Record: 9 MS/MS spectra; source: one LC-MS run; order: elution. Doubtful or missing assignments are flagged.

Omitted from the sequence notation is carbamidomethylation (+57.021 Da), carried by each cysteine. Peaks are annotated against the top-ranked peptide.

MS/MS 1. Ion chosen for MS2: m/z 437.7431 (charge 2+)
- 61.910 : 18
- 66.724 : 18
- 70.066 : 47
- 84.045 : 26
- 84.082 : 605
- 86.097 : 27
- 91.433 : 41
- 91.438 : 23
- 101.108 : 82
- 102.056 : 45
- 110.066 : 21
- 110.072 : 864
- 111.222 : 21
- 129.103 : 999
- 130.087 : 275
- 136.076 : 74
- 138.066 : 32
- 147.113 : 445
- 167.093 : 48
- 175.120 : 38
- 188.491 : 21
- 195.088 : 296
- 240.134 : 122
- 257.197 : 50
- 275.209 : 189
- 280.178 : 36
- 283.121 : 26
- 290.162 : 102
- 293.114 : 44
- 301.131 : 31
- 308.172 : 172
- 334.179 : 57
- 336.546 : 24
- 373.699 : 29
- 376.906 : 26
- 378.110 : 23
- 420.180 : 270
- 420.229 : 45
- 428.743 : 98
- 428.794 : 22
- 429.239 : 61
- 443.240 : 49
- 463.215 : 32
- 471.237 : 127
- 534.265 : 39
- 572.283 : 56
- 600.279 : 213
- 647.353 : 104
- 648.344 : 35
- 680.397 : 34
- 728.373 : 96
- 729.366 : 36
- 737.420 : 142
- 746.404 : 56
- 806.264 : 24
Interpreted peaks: 129.103: y_1-H2O, 110.072: H immonium, 84.082: K-NH3 immonium, 147.113: y_1, 195.088: b_2, 130.087: y_1-NH3, 600.279: b_5, 275.209: y_2, 308.172: b_3, 737.420: y_6, 471.237: b_4, 290.162: b_3-H2O, 428.743: precursor-H2O²⁺, 728.373: b_6, 101.108: K immonium, 136.076: Y immonium, 334.179: internal GLY, 572.283: a_5, 257.197: y_2-H2O, 443.240: a_4, 167.093: a_2, 102.056: E immonium, 293.114: internal YE, 280.178: a_3, 680.397: y_5, 86.097: L/I immonium, 84.045: E-H2O immonium
Putative peptide: HGLYEKK (0.99)
Intensity explained: 80%
Precursor neutral mass: 873.472 Da

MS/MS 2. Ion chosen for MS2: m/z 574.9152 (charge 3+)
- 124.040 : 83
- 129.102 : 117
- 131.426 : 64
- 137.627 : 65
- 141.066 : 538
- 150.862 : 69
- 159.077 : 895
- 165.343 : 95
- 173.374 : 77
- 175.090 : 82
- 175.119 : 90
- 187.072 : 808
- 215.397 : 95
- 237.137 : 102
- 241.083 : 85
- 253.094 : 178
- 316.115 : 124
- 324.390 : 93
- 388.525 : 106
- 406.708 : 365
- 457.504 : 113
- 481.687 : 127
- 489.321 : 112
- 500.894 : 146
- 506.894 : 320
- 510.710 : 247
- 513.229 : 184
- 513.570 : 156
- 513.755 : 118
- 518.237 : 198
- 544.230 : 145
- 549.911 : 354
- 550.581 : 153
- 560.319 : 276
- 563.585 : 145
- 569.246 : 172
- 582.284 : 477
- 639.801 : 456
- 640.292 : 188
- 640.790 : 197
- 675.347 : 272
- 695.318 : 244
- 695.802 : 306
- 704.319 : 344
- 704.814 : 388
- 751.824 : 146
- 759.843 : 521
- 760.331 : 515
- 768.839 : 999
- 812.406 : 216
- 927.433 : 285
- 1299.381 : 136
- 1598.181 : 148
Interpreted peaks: 768.839: y_12²⁺, 159.077: a_2, 187.072: b_2, 759.843: y_12-H2O²⁺, 760.331: y_12-NH3²⁺, 582.284: y_9²⁺, 639.801: y_10²⁺, 704.814: y_11²⁺ 13C, 406.708: y_6²⁺, 704.319: y_11²⁺, 695.802: y_11-NH3²⁺, 927.433: y_7, 560.319: y_4, 675.347: y_5, 695.318: y_11-H2O²⁺, 812.406: y_6, 253.094: internal DH, 569.246: precursor-NH3³⁺, 316.115: b_3, 513.755: y_8²⁺, 129.102: y_1-H2O, 237.137: internal HV
Putative peptide: GEEEDHVDHDQERK (0.99)
Intensity explained: 63%
Precursor neutral mass: 1721.724 Da

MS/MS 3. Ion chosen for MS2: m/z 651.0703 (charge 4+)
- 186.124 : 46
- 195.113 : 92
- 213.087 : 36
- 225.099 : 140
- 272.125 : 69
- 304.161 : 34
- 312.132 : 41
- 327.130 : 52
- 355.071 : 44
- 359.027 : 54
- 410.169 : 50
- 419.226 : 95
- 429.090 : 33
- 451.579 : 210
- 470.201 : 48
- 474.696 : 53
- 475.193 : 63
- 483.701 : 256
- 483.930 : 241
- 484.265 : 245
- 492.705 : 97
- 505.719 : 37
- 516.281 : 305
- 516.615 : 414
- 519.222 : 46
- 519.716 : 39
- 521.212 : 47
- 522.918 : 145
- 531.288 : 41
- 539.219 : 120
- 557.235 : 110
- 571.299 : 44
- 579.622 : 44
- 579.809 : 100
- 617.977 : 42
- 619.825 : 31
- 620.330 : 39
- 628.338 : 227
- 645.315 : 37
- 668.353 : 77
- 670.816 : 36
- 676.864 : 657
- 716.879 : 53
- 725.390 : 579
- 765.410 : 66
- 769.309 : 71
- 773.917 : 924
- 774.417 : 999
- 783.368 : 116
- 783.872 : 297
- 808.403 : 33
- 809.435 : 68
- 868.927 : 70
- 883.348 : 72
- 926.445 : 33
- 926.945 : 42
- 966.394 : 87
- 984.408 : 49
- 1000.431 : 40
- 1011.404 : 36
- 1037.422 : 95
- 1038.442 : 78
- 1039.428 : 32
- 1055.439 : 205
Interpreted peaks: 774.417: y_14²⁺ 13C, 773.917: y_14²⁺, 676.864: y_12²⁺, 725.390: y_13²⁺, 516.615: y_14³⁺ 13C, 516.281: y_14³⁺, 483.701: b_10-H2O²⁺, 484.265: y_13³⁺ 13C, 483.930: y_13³⁺, 628.338: y_11²⁺, 451.579: y_12³⁺, 1055.439: b_11, 225.099: b_2, 539.219: b_6-H2O, 557.235: b_6, 579.809: y_10²⁺, 492.705: b_10²⁺, 1037.422: b_11-H2O, 419.226: y_11³⁺, 195.113: internal PP, 966.394: b_10-H2O, 668.353: y_12-NH3²⁺, 883.348: b_9, 769.309: b_8, 809.435: y_15²⁺, 765.410: y_14-NH3²⁺, 716.879: y_13-NH3²⁺, 327.130: internal PDN, 984.408: b_10, 470.201: b_5, 519.222: b_11-H2O²⁺, 571.299: y_10-NH3²⁺, 531.288: y_9²⁺, 312.132: b_3, 620.330: y_11-NH3²⁺ 13C, 519.716: b_11-NH3²⁺, 213.087: internal PD, 808.403: y_7, 619.825: y_11-NH3²⁺
Putative peptide: SHSGTSPDNTAPPPPPPRPQPSHSR (0.99)
Intensity explained: 82%
Precursor neutral mass: 2600.252 Da

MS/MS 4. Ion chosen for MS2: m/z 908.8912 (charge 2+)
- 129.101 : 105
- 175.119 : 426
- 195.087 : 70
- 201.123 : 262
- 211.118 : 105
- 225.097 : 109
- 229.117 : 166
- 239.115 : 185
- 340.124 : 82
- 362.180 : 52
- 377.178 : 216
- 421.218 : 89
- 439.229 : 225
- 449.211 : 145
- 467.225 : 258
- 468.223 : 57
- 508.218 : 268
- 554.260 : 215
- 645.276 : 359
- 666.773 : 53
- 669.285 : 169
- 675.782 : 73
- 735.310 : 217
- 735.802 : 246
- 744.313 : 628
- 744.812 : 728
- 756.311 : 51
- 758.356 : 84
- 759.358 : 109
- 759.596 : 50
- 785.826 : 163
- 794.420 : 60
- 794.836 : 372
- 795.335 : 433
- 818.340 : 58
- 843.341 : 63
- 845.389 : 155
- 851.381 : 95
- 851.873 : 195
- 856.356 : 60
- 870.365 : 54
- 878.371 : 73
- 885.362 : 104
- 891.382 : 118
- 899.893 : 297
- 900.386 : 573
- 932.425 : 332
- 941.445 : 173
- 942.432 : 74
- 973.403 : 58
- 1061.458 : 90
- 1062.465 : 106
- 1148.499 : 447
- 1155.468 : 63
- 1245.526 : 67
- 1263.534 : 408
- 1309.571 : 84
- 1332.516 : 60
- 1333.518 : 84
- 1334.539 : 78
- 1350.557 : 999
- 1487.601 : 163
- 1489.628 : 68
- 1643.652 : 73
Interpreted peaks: 1350.557: y_12, 744.812: y_13²⁺ 13C, 744.313: y_13²⁺, 900.386: precursor-NH3²⁺, 1148.499: y_10, 795.335: y_14²⁺ 13C, 175.119: y_1, 1263.534: y_11, 794.836: y_14²⁺, 645.276: y_5, 932.425: y_8, 899.893: precursor-H2O²⁺, 508.218: y_4, 201.123: a_2, 467.225: b_4, 735.802: y_13-NH3²⁺, 439.229: a_4, 735.310: y_13-H2O²⁺, 377.178: y_3, 554.260: b_5, 239.115: internal TH, 669.285: b_6, 229.117: b_2, 785.826: y_14-H2O²⁺, 1487.601: y_13, 845.389: y_7, 449.211: b_4-H2O, 225.097: internal HS, 1062.465: y_9 13C, 211.118: internal TH-CO, 885.362: b_8, 851.381: y_15²⁺, 1061.458: y_9, 1333.518: y_12-NH3, 1309.571: b_12, 758.356: y_6, 340.124: internal HSD, 675.782: y_12²⁺, 1245.526: y_11-H2O, 666.773: y_12-H2O²⁺, 756.311: b_7
Putative peptide: DLTHSDSESSLHMSDR (0.99)
Intensity explained: 85%
Precursor neutral mass: 1815.768 Da

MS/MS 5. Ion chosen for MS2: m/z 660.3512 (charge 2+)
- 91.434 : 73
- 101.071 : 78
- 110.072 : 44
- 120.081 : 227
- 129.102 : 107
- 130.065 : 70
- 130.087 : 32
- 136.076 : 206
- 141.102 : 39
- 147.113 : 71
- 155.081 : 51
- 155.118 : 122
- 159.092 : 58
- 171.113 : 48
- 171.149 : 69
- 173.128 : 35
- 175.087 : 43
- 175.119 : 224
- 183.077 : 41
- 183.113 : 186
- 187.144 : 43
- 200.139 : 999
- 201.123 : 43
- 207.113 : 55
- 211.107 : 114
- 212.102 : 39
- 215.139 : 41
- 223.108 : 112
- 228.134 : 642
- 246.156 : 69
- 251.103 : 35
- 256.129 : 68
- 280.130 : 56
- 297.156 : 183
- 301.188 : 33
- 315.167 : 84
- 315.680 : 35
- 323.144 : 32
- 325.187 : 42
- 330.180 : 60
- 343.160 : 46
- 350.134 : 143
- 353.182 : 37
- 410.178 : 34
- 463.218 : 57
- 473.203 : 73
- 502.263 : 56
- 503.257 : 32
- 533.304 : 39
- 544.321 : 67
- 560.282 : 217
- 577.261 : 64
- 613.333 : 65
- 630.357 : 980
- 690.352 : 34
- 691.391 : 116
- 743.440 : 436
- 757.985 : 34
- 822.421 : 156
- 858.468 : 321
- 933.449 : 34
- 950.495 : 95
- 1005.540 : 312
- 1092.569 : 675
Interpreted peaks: 200.139: a_2, 630.357: y_6, 1092.569: y_10, 228.134: b_2, 743.440: y_7, 858.468: y_8, 1005.540: y_9, 120.081: F immonium, 175.119: y_1, 183.113: internal LS-H2O, 297.156: b_3-H2O, 350.134: internal SFD, 211.107: b_2-NH3, 315.167: b_3, 256.129: internal PTG, 613.333: y_6-NH3, 577.261: b_5, 463.218: internal LSFD, 343.160: internal PTGS, 201.123: internal LS, 533.304: y_5, 315.680: y_6²⁺, 173.128: internal LS-CO, 690.352: b_6
Putative peptide: NLSFDIPTGSLR (0.99)
Intensity explained: 69%
Precursor neutral mass: 1318.688 Da

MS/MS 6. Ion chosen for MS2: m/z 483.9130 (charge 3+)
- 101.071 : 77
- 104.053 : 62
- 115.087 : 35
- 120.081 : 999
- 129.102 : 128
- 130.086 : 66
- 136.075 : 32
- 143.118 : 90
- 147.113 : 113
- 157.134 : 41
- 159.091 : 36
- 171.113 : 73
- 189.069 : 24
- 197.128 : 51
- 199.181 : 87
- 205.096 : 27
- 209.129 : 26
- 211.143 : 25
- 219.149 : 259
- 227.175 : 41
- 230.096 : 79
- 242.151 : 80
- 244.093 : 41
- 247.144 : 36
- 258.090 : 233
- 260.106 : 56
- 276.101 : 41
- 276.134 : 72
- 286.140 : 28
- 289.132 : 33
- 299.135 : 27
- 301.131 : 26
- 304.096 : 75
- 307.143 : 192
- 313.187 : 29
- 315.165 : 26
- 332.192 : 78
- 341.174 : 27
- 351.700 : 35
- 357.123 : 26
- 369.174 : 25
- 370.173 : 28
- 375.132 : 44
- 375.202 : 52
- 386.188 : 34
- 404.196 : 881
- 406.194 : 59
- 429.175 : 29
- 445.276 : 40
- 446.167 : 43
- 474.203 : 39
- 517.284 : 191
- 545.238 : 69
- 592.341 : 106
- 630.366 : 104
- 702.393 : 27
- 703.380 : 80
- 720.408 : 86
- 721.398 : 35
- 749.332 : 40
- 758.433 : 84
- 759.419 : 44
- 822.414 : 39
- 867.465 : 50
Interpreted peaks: 120.081: F immonium, 404.196: y_3, 258.090: internal PC, 307.143: y_2, 517.284: y_4, 129.102: y_1-H2O, 147.113: y_1, 630.366: y_5, 143.118: a_2, 199.181: internal LL-CO, 758.433: y_7, 242.151: internal GAL, 230.096: internal PC-CO, 304.096: internal DGM, 171.113: b_2, 276.134: internal AFG, 545.238: b_6, 130.086: y_1-NH3, 104.053: M immonium, 260.106: internal GMA, 375.132: internal ADGM, 227.175: internal LL, 244.093: internal ADG, 749.332: b_8, 474.203: b_5, 386.188: y_3-H2O, 289.132: y_2-H2O, 286.140: b_3, 205.096: internal FG, 211.143: internal LP, 189.069: internal GM
Putative peptide: VADGMAFGALLPCK (0.99)
Intensity explained: 71%
Precursor neutral mass: 1448.717 Da
Another precursor seems to contribute: VFQFLNAK/2 at m/z 483.77, with 247.144: b_2, 332.192: y_3, 375.202: b_3, 445.276: y_4, 720.408: y_6

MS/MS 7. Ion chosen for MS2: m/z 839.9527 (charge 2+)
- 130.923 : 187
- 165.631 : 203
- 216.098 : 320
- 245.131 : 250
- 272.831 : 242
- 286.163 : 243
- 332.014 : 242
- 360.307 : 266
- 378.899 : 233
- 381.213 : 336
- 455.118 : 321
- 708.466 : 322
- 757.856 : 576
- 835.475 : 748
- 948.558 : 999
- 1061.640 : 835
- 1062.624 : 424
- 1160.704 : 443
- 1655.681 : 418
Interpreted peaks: 948.558: y_8, 1061.640: y_9, 835.475: y_7, 1160.704: y_10, 381.213: y_3, 216.098: internal SQ
Putative peptide: SSSQEVLINLVQAYK (0.90)
Intensity explained: 48%
Precursor neutral mass: 1677.891 Da

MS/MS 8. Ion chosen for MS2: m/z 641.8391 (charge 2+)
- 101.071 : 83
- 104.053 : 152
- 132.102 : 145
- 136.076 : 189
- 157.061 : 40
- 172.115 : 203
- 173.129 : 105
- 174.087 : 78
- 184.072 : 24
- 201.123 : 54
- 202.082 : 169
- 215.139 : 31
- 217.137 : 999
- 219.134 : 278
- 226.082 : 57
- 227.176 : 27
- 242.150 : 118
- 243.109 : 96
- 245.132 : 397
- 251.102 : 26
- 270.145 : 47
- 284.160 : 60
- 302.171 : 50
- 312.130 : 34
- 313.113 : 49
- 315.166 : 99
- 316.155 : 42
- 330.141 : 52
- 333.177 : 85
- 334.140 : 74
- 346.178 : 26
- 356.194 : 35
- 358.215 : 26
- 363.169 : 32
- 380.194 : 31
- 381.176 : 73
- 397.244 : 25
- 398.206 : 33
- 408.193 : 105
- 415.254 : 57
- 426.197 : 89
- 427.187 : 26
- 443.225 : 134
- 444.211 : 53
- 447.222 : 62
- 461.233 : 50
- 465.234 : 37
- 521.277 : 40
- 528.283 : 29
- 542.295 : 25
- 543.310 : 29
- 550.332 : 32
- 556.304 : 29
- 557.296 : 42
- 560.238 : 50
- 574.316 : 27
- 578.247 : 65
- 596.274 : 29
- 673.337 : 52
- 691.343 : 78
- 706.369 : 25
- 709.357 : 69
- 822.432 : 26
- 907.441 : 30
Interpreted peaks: 217.137: a_2, 245.132: b_2, 219.134: y_2, 136.076: Y immonium, 202.082: internal NS, 104.053: M immonium, 132.102: y_1, 443.225: y_4-H2O, 242.150: internal LQ, 408.193: b_3, 315.166: y_3-H2O, 243.109: internal QN, 333.177: y_3, 101.071: Q immonium, 174.087: internal NS-CO, 691.343: b_6-H2O, 709.357: b_6, 284.160: internal STL-H2O, 415.254: internal STLL, 201.123: y_2-H2O, 444.211: y_4-NH3, 330.141: internal QNS, 461.233: y_4, 302.171: internal STL, 557.296: y_5-NH3, 465.234: internal IYST, 356.194: internal LQN, 312.130: internal QNS-H2O, 215.139: internal TL, 380.194: a_3, 596.274: b_5, 556.304: y_5-H2O, 574.316: y_5, 227.176: internal LL, 822.432: b_7, 251.102: internal YS, 184.072: internal NS-H2O
Putative peptide: MIYSTLLQNSI (0.99)
Intensity explained: 75%
Precursor neutral mass: 1281.664 Da

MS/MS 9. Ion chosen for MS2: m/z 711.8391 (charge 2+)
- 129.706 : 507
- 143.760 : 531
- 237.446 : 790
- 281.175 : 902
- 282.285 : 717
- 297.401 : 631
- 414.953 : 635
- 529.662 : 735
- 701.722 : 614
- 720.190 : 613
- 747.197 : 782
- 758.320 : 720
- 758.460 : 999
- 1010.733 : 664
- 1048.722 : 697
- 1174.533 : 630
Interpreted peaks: 1174.533: y_10
Putative peptide: FTYFSSLSPM(+15.99)AR (0.60); anything else (0.40)
Precursor neutral mass: 1421.664 Da

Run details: Source organism: Mus musculus. Experimental condition: strain: B16F10; material: cells; genotype: stable expression of TurboID-MFN2; extract: streptavidin pull-down of biotinylated proteins. For digestion, trypsin was used. Fragmentation: HCD; instrument: Q Exactive.